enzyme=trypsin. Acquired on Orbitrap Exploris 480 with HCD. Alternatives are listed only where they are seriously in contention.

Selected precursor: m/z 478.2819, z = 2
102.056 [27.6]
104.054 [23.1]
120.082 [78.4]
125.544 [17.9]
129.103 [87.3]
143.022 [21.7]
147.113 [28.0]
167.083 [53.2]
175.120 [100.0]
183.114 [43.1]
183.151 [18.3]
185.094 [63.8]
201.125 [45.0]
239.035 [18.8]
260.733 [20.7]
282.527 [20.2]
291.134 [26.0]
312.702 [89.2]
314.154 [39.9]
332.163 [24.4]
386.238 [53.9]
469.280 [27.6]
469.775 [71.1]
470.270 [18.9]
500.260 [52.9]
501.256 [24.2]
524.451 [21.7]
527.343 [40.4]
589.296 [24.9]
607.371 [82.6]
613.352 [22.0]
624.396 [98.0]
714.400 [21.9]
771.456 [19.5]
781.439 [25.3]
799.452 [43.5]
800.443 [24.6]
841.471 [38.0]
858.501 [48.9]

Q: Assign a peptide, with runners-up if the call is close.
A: PSFPPVRR - very high, 99%

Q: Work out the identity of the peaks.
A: 175.120 y1+ | 527.343 y4+ | 624.396 y5+ | 312.702 y5++ | 771.456 y6+ | 386.238 y6++ | 858.501 y7+ | 185.094 b2+ | 332.163 b3+ | 781.439 b7+ | 607.371 y5-NH3+ | 841.471 y7-NH3+ | 167.083 b2-H2O+ | 314.154 b3-H2O+ | 469.280 precursor-H2O++ | 120.082 immonium F